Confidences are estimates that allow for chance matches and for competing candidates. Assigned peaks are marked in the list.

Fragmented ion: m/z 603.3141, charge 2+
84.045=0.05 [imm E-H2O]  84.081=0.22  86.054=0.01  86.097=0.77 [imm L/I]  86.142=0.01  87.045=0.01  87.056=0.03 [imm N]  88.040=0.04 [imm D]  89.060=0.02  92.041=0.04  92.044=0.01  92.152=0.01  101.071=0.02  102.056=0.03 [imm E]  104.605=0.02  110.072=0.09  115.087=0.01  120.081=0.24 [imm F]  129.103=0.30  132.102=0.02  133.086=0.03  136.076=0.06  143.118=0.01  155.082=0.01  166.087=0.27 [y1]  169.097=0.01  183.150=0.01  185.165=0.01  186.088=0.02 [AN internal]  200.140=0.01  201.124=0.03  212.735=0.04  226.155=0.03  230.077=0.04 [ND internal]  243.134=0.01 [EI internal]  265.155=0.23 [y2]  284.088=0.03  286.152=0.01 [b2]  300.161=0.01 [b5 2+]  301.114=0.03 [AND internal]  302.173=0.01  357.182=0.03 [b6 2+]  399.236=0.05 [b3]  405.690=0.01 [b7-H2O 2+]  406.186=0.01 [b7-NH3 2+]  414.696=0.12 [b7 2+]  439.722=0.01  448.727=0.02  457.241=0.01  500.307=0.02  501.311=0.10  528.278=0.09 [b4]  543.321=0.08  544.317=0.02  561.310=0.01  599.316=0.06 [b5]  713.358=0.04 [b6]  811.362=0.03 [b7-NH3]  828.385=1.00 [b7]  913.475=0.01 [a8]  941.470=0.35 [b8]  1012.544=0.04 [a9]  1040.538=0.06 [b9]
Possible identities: {"REIEANDIVF": 0.99}
Formula: C53H84N14O18
Theoretical neutral mass: 1204.6088 Da
Precursor mass error: +4.0 ppm
Bond coverage: 8 of 9
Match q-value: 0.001
Source protein: Protein wntless homolog (WLS, Q5T9L3)
Protein positions: 83-92
Taxon: Homo sapiens
Observed mass: 1204.614 Da
Residues whose order the peaks leave open: R1-E2

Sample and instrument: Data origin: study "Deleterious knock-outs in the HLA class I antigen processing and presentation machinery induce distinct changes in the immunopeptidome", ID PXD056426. The sample derives from Homo sapiens. The sample: strain: HAP1; material: cultured cells; extract: HLA class I immunopeptides (W6/32 immunoprecipitation). The peptides were not produced by a protease digestion step. Instrument and fragmentation method: Q Exactive HF, HCD.